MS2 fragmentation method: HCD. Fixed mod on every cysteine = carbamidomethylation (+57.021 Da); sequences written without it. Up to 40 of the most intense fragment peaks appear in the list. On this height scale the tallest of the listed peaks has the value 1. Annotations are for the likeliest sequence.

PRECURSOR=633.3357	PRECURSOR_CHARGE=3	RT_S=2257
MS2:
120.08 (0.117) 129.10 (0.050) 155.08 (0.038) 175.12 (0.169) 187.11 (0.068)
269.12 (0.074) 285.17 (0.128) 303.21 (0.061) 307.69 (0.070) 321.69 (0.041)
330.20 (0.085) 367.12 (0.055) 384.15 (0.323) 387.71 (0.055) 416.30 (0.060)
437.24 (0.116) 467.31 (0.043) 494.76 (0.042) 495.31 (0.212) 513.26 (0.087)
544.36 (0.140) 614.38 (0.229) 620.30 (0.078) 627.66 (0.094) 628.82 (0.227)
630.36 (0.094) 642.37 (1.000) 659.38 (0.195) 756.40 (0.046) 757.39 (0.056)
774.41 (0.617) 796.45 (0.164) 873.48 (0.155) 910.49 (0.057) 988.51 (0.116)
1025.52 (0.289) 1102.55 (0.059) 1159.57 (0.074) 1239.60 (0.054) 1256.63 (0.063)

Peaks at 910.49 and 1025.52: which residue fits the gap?
The observed gap, 115.03, agrees with the residue mass of aspartate (D), 115.03.

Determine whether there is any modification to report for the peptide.
None.

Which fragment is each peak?
y1 +R	175.12
y2 +K	303.21
y3 +L	416.30
y4 +Q	544.36
y5 +D	659.38
y5++	330.20
y6 +D	774.41
y6++	387.71
y7 +V	873.48
y7++	437.24
y8 +D	988.51
y8++	494.76
y9 +N	1102.55
y10 +G	1159.57
y11 +P	1256.63
y11++	628.82
b3 +AGR	285.17
b5 +PL	495.31
b6 +F	642.37
b6++	321.69
b8 +PG	796.45
b9 +N	910.49
b10 +D	1025.52
b10++	513.26
y6-H2O	756.40
y6-NH3	757.39
a5	467.31
a6	614.38
parent-NH3+++	627.66
internal PG	155.08
internal PGN	269.12
internal PGND	384.15
Imm-F	120.08

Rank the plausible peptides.
AGRPLFPGNDVDDQLKR, probability 99%

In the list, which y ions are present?
y1, y2, y3, y4, y5, y6, y7, y8, y9, y10 and y11.

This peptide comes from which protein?
Cyclin-dependent kinase 5 (CDK5, Q00535), residues 198 to 214.

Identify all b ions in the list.
b3, b5, b6, b8, b9 and b10.

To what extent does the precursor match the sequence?
The m/z should be 633.3341 in theory, so the error is +2.5 ppm.